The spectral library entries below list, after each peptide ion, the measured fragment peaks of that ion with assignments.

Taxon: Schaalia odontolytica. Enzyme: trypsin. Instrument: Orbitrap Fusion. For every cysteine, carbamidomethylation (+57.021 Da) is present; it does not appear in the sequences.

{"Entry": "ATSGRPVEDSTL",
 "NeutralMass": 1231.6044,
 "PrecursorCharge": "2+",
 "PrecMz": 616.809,
 "peak_list": [[129.101, 44], [132.102, 103, "y1"], [145.097, 109, "a2"], [157.097, 57], [173.092, 225, "b2"], [173.128, 93], [175.118, 47], [185.164, 54], [189.087, 50, "int. TS"], [201.087, 144], [201.122, 65, "int. VE-CO"], [215.139, 78, "y2-H2O"], [217.081, 62], [229.117, 78, "int. VE"], [229.154, 89], [233.149, 254, "y2"], [242.113, 65, "b3-H2O"], [260.122, 47, "b3"], [270.180, 53], [284.124, 105], [284.160, 84], [302.134, 83], [330.166, 103], [385.208, 48], [443.251, 92], [473.246, 135, "b5"], [476.245, 129], [486.256, 95], [589.331, 175], [598.801, 78], [599.339, 137], [641.374, 74, "a7"], [669.366, 187, "b7"], [704.356, 334], [741.355, 245], [756.391, 56], [798.409, 324, "b8"], [802.431, 76], [810.373, 125], [815.394, 96], [828.378, 63], [833.400, 999], [842.391, 46], [855.460, 137], [895.422, 51, "b9-H2O"], [911.423, 84], [913.437, 904, "b9"], [929.437, 67], [932.468, 351], [964.444, 100], [972.477, 121, "a10"], [973.492, 55, "y9"], [982.456, 583, "b10-H2O"], [1000.469, 709, "b10"], [1018.502, 160], [1024.503, 92], [1033.512, 495], [1042.517, 44, "y10-H2O"], [1060.529, 532, "y10"], [1065.495, 83], [1073.518, 127, "a11"], [1083.498, 249], [1083.512, 102, "b11-H2O"], [1101.514, 323, "b11"]]}
Confidence: 99%